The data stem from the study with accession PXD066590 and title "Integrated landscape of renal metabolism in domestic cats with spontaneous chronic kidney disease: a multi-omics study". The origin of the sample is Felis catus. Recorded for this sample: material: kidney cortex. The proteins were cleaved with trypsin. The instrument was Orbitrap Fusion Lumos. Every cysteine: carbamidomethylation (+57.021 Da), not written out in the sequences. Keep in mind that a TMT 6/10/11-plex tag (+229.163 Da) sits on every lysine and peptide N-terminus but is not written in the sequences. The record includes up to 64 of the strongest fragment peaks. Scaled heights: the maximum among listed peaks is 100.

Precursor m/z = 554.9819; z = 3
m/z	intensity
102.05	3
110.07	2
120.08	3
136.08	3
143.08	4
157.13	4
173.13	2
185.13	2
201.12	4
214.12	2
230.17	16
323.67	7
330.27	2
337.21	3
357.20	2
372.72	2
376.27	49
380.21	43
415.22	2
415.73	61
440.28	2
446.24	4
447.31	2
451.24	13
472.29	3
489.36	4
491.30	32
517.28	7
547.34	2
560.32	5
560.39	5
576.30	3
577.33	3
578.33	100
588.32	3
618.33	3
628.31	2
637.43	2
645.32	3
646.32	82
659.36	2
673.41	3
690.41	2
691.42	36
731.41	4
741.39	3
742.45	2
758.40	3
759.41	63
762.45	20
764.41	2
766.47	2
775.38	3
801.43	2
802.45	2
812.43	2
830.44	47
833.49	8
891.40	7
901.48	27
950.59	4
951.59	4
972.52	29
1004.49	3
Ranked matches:
1) SEAELAAALSDK (prob. 99%)
Modifications: only the fixed ones
Formula: C66[13C]8H125N15[15N]2O25
Precursor error: -0.2 ppm
Taxon: Felis catus
Measured neutral mass: 1661.924 Da
Peak annotations: 102.05 [Imm-E] | 143.08 [internal AA] | 157.13 [internal LA-28] | 173.13 [internal LS-28] | 185.13 [internal LA] | 201.12 [internal LS] | 214.12 [internal AAA] | 230.17 [intact tag] | 337.21 [y4-18^2] | 372.72 [y5-18^2] | 376.27 [y1] | 446.24 [b2] | 491.30 [y2] | 517.28 [b3] | 560.32 [y3-18] | 578.33 [y3] | 618.33 [a4] | 628.31 [b4-18] | 646.32 [b4] | 673.41 [y4-18] | 691.42 [y4] | 731.41 [a5] | 741.39 [b5-18] | 759.41 [b5] | 762.45 [y5] | 802.45 [a6] | 812.43 [b6-18] | 830.44 [b6] | 833.49 [y6] | 901.48 [b7] | 972.52 [b8]